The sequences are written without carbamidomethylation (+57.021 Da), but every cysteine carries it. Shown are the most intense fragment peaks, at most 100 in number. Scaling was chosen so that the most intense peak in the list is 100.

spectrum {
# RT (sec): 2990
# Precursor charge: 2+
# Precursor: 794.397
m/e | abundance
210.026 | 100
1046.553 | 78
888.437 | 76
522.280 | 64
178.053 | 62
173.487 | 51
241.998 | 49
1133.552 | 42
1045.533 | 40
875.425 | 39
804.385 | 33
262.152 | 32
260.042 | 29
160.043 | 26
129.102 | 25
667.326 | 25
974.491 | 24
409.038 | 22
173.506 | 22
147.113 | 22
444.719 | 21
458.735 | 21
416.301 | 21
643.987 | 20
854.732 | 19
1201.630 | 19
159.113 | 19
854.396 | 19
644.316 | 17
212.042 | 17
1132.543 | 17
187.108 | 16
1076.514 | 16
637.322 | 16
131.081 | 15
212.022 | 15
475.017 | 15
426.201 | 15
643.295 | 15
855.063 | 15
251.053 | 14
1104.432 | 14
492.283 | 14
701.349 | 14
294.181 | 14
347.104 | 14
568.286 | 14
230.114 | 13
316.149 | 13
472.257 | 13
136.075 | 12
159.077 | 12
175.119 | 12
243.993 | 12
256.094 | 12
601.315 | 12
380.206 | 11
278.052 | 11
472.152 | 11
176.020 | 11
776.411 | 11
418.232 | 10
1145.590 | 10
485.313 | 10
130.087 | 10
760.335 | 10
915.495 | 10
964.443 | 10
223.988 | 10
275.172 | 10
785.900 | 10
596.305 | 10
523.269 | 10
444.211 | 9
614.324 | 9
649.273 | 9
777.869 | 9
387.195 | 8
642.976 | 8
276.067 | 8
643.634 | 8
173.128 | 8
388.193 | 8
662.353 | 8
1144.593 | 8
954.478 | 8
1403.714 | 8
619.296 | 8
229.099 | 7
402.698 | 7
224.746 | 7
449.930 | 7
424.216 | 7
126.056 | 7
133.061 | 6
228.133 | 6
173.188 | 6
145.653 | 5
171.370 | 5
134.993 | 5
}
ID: SVEAGVAVAHGTYGNR, 99%
Mods: none; Explained intensity: 20%; Cleavages seen: 10 of 15; Taxon: Mus musculus; Stretches of unproven order: S1-V2, G11-N15
Assignments: 175.119 is y1 | 667.326 is y6 | 804.385 is y7 | 875.425 is y8 | 974.491 is y9 | 1045.533 is y10 | 523.269 is y10 2+ | 1144.593 is y11 | 1201.630 is y12 | 601.315 is y12 2+ | 701.349 is y14 2+ | 187.108 is b2 | 316.149 is b3 | 387.195 is b4 | 444.211 is b5 | 614.324 is b7 | 426.201 is b5-H2O | 596.305 is b7-H2O | 159.113 is a2 | 785.900 is prec-NH3 2+ | 136.075 is Y immonium | 1145.590 is y11 M+1

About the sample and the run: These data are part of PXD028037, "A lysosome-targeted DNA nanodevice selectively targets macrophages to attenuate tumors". Taxon: Mus musculus. The digestion used trypsin. Mass spectrometer: Orbitrap Fusion Lumos. Fragmentation method: HCD.